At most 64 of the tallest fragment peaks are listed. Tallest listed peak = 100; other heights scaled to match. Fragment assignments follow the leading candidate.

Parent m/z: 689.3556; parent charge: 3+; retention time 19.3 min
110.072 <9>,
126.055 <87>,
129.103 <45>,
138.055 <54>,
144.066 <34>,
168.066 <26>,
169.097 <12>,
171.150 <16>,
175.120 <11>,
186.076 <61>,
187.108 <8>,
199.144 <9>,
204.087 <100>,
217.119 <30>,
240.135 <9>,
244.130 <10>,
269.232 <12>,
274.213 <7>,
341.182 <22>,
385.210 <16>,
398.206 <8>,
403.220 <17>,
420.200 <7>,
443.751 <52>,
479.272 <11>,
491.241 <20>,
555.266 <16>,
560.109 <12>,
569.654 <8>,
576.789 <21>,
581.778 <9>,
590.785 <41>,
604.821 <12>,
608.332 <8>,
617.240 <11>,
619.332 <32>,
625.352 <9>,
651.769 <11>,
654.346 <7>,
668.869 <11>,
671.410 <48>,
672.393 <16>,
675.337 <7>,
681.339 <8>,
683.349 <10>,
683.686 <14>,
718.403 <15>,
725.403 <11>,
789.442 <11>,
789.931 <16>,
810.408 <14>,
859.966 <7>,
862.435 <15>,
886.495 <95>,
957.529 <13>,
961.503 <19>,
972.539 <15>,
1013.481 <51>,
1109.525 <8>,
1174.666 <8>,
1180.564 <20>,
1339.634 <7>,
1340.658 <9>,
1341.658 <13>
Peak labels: 110.07 -> Imm-H, 175.12 -> y1, 240.14 -> internal APA, 420.20 -> y4, 443.75 -> y9++, 479.27 -> y10++, 491.24 -> y5, 555.27 -> b10++, 569.65 -> y17+++, 581.78 -> b11-H2O++, 590.79 -> b11++, 604.82 -> y13++, 617.24 -> b5, 619.33 -> y6, 668.87 -> y14++, 683.35 -> precursor-H2O+++, 683.69 -> precursor-H2O+++ isotope, 718.40 -> y7, 789.44 -> y8, 789.93 -> y16++, 886.50 -> y9, 957.53 -> y10, 1109.53 -> b10, 1180.56 -> b11
First choice: [Acetyl]-SDDKELKGGHAPAVKAGGMR (99%)
Modified residues: acetylation on the N-terminus
Formula: C86H144N28O29S
Calculated monoisotopic mass: 2065.0375 Da
Protein: Death-associated protein 1 (LOC103518836, A0A1S3DJB6)
Residues: 2-21
Neutral mass: 2065.045 Da
Residues the ladder does not order: S1-D3, G8-H10, G17-M19

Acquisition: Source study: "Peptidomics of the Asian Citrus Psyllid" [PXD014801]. Taxonomy: Diaphorina citri. Note that the peptides were measured with no protease digestion. Recorded on Orbitrap Fusion Lumos.